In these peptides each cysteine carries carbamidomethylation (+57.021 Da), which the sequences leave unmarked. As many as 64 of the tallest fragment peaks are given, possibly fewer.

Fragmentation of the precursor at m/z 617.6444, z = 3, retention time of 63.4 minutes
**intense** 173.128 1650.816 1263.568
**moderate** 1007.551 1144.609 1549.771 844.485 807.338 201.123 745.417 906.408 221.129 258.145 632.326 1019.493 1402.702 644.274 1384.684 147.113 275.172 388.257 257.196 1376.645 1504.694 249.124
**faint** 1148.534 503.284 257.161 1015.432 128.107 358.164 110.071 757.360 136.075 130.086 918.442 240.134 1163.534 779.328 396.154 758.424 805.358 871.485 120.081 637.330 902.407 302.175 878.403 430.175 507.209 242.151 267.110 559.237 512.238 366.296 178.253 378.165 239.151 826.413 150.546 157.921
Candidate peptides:
1. SITFEEHYVIEDIQK, probability 0.99
Backbone bonds with an ion: 13 of 14; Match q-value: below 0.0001; Measured neutral mass: 1849.911 Da; Order taken from the database: S1-I2
Annotated peaks: 110.071 is Imm-H | 120.081 is Imm-F | 130.086 is y1-NH3 | 136.075 is Imm-Y | 147.113 is y1 | 173.128 is a2 | 201.123 is b2 | 221.129 is internal TF-CO | 242.151 is internal IQ | 249.124 is internal TF | 257.161 is y2-H2O | 258.145 is y2-NH3 | 267.110 is internal EH | 275.172 is y2 | 302.175 is b3 | 358.164 is internal IED | 388.257 is y3 | 396.154 is internal EEH | 430.175 is internal EHY | 503.284 is y4 | 507.209 is internal TFEE | 632.326 is y5 | 637.330 is y10^2 | 745.417 is y6 | 844.485 is y7 | 1007.551 is y8 | 1144.609 is y9 | 1384.684 is y11-H2O | 1402.702 is y11 | 1549.771 is y12 | 1650.816 is y13

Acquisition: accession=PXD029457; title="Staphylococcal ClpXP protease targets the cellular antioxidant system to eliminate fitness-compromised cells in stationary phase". The sample material stems from Staphylococcus aureus. The study asks how Staphylococcus aureus maintains population fitness in stationary phase after growth with excess glucose, proposing that acetate-induced protein damage triggers ClpXP-dependent cell death by degrading antioxidant capacity. Proteomes of a clpP mutant and wild type were compared in stationary phase, with three biological replicates per group. Protease used: trypsin. Analysis was carried out on Orbitrap Fusion Lumos.